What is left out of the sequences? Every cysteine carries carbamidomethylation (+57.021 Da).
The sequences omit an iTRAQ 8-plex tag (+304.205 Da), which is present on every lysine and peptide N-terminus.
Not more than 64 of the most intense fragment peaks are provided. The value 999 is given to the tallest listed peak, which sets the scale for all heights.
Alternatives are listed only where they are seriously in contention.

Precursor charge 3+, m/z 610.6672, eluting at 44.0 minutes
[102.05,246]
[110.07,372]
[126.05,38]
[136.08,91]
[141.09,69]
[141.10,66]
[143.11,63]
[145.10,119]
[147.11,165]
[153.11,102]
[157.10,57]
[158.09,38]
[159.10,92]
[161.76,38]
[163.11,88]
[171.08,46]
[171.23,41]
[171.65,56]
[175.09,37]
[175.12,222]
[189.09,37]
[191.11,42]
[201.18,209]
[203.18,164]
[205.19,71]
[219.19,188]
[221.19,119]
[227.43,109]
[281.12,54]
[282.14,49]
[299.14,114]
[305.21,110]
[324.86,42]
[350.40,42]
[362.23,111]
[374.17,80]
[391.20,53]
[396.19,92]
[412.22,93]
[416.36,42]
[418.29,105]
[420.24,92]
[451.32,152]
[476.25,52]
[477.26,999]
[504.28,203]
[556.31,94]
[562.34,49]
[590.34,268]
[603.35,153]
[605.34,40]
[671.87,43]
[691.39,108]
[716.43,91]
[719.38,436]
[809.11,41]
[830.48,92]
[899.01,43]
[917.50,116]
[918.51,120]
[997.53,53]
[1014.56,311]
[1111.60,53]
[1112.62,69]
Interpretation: GDLEPPSNLVLSER (99%)
Mods: only the fixed ones | Share of listed intensity explained: 54% | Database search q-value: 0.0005 | From protein: Collagen type XII alpha 1 chain (COL12A1, A0A452F8J7) | Organism: Capra hircus | Neutral mass: 1828.980 Da | Order taken from the database: S12-E13
Identified fragments: {"b2": 477.26, "b4": 719.38, "y9": 1014.56, "b3": 590.34, "immonium E": 102.05, "y1": 175.12, "y4": 504.28, "y5": 603.35, "y8 iso1": 918.51, "y8": 917.50, "internal-PSN": 299.14, "b1": 362.23, "y10^2+": 556.31, "internal-PSNL": 412.22, "y7": 830.48, "internal-PPSN": 396.19, "y6": 716.43, "y3-17": 374.17, "internal-PSN-18": 281.12, "y9-17": 997.53, "y10": 1111.60, "y3": 391.20, "a3": 562.34, "y1-17": 158.09}

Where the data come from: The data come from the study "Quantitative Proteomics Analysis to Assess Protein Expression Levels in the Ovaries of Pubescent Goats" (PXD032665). This sample is of Capra hircus origin. Peptides were produced with trypsin as the protease. Data acquired on Q Exactive HF.